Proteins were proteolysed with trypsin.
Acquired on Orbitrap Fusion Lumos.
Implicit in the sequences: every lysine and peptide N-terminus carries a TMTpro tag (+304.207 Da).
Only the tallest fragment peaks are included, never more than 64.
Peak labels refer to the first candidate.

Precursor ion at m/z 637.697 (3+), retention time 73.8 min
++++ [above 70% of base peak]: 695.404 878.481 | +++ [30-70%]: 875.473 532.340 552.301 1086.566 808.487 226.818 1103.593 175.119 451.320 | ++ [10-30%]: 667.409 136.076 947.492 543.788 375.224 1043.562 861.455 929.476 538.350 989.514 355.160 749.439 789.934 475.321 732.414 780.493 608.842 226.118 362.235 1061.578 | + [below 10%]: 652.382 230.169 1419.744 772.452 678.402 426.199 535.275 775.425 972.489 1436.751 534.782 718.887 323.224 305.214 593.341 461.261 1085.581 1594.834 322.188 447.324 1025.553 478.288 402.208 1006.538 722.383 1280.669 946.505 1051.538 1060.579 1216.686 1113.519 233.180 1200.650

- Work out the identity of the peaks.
  y1+ +R (175.119), y3+ +FR (478.288), y5+ +SI (678.402), y6+ +A (749.439), y6++ (375.224), y7+ +E (878.481), y8+ +Q (1006.538), y9+ +P (1103.593), y9++ (552.301), y10+ +L (1216.686), y10++ (608.842), y12+ +GY (1436.751), y12++ (718.887), y13++ +I (775.425), b1+ +G (362.235), b2+ +I (475.321), b3+ +G (532.340), b4+ +Y (695.404), b5+ +L (808.487), y3-NH3+ (461.261), y6-NH3+ (732.414), y7-NH3+ (861.455), y8-NH3+ (989.514), y9-H2O+ (1085.581), y9-NH3+ (1086.566), y9-NH3++ (543.788), y12-NH3+ (1419.744), a2+ (447.324), a4+ (667.409), a5+ (780.493), int PQ (226.118), int PQE (355.160), int PQEA (426.199), Y immonium (136.076), whole tag (305.214)

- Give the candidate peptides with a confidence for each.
  GIGYLPQEASIFRR
How sure: 0.99

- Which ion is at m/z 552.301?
  That's y9++ at m/z 552.301, in other words the last 9 residues (PQEASIFRR), charge 2+.

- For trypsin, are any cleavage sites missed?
  Missed cleavage count: 1; located after R13.